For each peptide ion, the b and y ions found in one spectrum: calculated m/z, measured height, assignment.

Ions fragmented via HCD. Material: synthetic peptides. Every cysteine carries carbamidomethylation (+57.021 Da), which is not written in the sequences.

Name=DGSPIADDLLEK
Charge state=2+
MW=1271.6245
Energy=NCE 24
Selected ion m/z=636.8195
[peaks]
147.1128[159] = y1
173.0557[335] = b2
260.0877[835] = b3
276.1554[167] = y2
357.1405[133] = b4
389.2395[105] = y3
458.7529[67] = y8 2+
470.2245[229] = b5
502.3235[118] = y4
507.2793[9999] = y9 2+
541.2617[130] = b6
550.7953[816] = y10 2+
617.3505[183] = y5
656.2886[17] = b7
732.3774[552] = y6
803.4146[1896] = y7
884.3996[47] = b9
916.4986[583] = y8
997.4836[47] = b10
1013.5513[2243] = y9
1100.5834[37] = y10
1126.5262[20] = b11

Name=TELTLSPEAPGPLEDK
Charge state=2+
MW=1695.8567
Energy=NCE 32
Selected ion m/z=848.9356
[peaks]
147.1128[118] = y1
231.0975[5136] = b2
262.1397[407] = y2
344.1816[1843] = b3
391.1823[379] = y3
445.2293[1550] = b4
504.2664[186] = y4
526.7666[592] = y10 2+
558.3134[258] = b5
570.2826[168] = y11 2+
601.3192[1484] = y5
645.3454[276] = b6
658.3406[835] = y6
755.3934[9999] = y7
826.4305[2961] = y8
955.4731[484] = y9
1052.5259[7655] = y10
1139.5579[4719] = y11
1252.6420[1296] = y12
1353.6897[900] = y13
1466.7737[205] = y14

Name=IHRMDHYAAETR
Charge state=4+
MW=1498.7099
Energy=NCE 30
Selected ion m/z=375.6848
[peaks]
138.5870[46] = y2 2+
175.1190[2074] = y1
238.6268[86] = y4 2+
251.1503[604] = b2
264.1307[485] = b6 3+
274.1454[60] = y5 2+
276.1666[8305] = y2
318.4852[174] = b7 3+
327.1630[1886] = b5 2+
342.1642[97] = b8 3+
355.6770[98] = y6 2+
395.6925[9999] = b6 2+
405.2092[3596] = y3
407.2514[160] = b3
417.1963[84] = y10 3+
424.2065[352] = y7 2+
462.8826[2071] = y11 3+
476.2463[9491] = y4
512.7427[1012] = b8 2+
547.2834[7558] = y5
625.2908[84] = y10 2+
653.3188[3850] = b5
710.3468[2041] = y6
790.3777[1904] = b6
847.4057[223] = y7

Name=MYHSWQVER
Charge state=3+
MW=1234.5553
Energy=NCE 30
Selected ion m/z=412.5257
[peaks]
175.1190[5000] = y1
202.1186[192] = y3 2+
216.5886[109] = b3 2+
304.1616[4509] = y2
353.1443[681] = b5 2+
403.2299[9999] = y3
417.1736[121] = b6 2+
432.1700[1965] = b3
471.2330[2285] = y7 2+
519.2020[1285] = b4
531.2885[4062] = y4
552.7647[1039] = y8 2+
705.2814[537] = b5
717.3679[1853] = y5
804.3999[6518] = y6
833.3399[355] = b6

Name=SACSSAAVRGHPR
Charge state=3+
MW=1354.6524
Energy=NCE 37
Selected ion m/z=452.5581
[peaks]
159.0764[1466] = b2
175.1190[1666] = y1
272.1717[830] = y2
396.7330[768] = y7 2+
432.2516[1587] = y8 2+
475.7676[2817] = y9 2+
519.2836[8573] = y10 2+
599.2989[9999] = y11 2+
634.8174[668] = y12 2+

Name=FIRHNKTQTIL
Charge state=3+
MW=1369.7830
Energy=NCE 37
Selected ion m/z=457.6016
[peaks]
132.1019[9999] = y1
245.1860[1221] = y2
261.1598[1288] = b2
277.6635[1027] = b4 2+
334.6850[2041] = b5 2+
398.7325[3579] = b6 2+
417.2609[5683] = b3
449.2563[3737] = b7 2+
477.7720[1142] = y8 2+
513.2856[2641] = b8 2+
554.3198[4096] = b4
563.8094[2959] = b9 2+
668.3627[6557] = b5
796.4576[3364] = b6
897.5054[1224] = b7

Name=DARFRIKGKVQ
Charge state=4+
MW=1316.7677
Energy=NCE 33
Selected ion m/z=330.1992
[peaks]
147.0764[6415] = y1
172.0899[275] = b3 2+
187.0713[1428] = b2
187.1236[404] = y5 3+
246.1448[2127] = y2
315.5190[821] = b8 3+
323.6746[9394] = b5 2+
343.1725[1472] = b3
358.2173[5678] = b9 3+
377.9085[749] = y9 3+
380.2166[3427] = b6 2+
391.2401[5331] = b10 3+
401.5875[2739] = y10 3+
431.2613[2009] = y4
444.2641[2546] = b7 2+
472.7749[4143] = b8 2+
488.3085[1041] = y8 2+
536.8223[9999] = b9 2+
586.3566[379] = b10 2+
759.4260[258] = b6
944.5425[277] = b8

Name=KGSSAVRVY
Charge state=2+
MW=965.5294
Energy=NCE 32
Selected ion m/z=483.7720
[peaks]
182.0812[1323] = y1
186.1237[506] = b2
273.1557[102] = b3
281.1496[68] = y2
343.7008[392] = b7 2+
393.2350[89] = b8 2+
431.2249[152] = b5
437.2507[330] = y3
536.3191[599] = y4
607.3562[900] = y5
694.3882[1189] = y6
781.4203[2739] = y7
838.4418[9999] = y8

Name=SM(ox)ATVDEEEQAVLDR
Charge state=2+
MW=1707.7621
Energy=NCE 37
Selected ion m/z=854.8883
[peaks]
175.1190[7167] = y1
235.0747[9999] = b2
290.1459[1609] = y2
306.1118[3366] = b3
403.2299[3340] = y3
407.1595[1463] = b4
502.2984[1871] = y4
506.2279[116] = b5
573.3355[2232] = y5
621.2549[145] = b6
701.3940[2778] = y6
830.4366[2859] = y7
959.4792[2802] = y8
1088.5219[3869] = y9
1203.5488[7763] = y10
1302.6172[3549] = y11
1403.6649[2334] = y12
1474.7020[2590] = y13